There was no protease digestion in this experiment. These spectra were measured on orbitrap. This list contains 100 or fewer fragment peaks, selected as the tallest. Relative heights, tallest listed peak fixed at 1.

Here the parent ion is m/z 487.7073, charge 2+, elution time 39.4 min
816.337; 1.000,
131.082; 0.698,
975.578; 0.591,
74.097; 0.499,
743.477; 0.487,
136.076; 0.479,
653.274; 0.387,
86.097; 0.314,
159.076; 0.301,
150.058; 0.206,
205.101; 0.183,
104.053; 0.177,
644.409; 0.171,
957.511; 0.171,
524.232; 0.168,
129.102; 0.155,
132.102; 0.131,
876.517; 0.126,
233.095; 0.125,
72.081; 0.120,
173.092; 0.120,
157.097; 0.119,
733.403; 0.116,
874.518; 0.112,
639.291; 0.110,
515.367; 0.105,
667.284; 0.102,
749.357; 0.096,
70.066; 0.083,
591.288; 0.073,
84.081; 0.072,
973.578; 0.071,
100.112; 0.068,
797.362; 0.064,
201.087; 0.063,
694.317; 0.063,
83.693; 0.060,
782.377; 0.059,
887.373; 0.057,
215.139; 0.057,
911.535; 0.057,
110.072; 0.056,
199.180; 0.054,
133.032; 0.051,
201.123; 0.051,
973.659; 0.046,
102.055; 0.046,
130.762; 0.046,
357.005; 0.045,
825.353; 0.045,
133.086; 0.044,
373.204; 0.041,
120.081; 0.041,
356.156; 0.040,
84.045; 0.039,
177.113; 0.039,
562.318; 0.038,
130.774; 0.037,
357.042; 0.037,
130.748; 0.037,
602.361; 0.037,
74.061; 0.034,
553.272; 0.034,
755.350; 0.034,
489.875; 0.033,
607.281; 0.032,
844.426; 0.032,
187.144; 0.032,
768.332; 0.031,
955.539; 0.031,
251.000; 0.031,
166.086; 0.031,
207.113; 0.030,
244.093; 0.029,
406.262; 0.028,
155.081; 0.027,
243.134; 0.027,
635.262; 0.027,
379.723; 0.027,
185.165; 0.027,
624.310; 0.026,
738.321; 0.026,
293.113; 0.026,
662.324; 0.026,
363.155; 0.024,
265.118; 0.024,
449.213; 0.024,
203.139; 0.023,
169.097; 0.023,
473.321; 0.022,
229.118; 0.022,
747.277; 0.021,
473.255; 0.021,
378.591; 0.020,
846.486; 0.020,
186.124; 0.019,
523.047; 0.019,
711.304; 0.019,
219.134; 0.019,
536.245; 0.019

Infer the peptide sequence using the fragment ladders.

A neutral mass of 973.400 Da follows from the precursor at m/z 487.7073 with charge 2+.

The y ladder begins at 19.018 (water plus a proton) and is read from the C-terminus:
y1 150.058: +131.040 = M
y? 524.232: +374.174 = unidentified residues
y? 653.274: +129.042 = E
y? 816.337: +163.063 = Y
y? 887.373: +71.036 = A
Step from the final y ion to the whole peptide (MH+): 87.03 = S

b series read N-terminus first; origin at a proton (1.007):
b2 159.076: +158.069 = a gap that could be A + S, or G + T
b? 607.281: +448.205 = unidentified residues
b? 694.317: +87.036 = S
b? 825.353: +131.036 = M
MH+ minus water minus the last b ion: 131.04 = M

b 607.281 plus y 524.232 differs from the neutral mass plus two protons by 156.10 = R

For the matched peptide, SAYERSMM, the calculated mass is 973.400 Da.

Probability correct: 99%
Explained peaks:
84.045 → immonium E-H2O
102.055 → immonium E
104.053 → immonium M
131.082 → a2+
136.076 → immonium Y
150.058 → y1+
159.076 → b2+
449.213 → int YER
524.232 → y4+
536.245 → int YERS
607.281 → b5+
635.262 → y5-H2O+
653.274 → y5+
694.317 → b6+
797.362 → a7+
816.337 → y6+
825.353 → b7+
887.373 → y7+